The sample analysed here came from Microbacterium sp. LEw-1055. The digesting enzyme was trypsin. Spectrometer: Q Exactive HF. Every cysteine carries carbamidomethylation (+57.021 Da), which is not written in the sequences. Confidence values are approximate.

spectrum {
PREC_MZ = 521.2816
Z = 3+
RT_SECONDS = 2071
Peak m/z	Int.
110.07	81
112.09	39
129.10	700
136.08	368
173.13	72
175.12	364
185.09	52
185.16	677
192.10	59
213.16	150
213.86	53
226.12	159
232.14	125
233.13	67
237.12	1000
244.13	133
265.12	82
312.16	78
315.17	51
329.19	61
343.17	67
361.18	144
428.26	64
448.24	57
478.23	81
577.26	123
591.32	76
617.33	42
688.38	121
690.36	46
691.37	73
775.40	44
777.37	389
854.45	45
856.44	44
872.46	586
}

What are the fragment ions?
175.12  y1
232.14  y2
329.19  y3
428.26  y4
591.32  y5
688.38  y6
775.40  y7
872.46  y8
448.24  b4
690.36  b6
312.16  y3-NH3
854.45  y8-H2O
856.44  b8-H2O
110.07  H immonium
112.09  R-NH3 immonium
136.08  Y immonium

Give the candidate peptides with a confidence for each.
1) RHPGIEPSPYVPGR | 0.99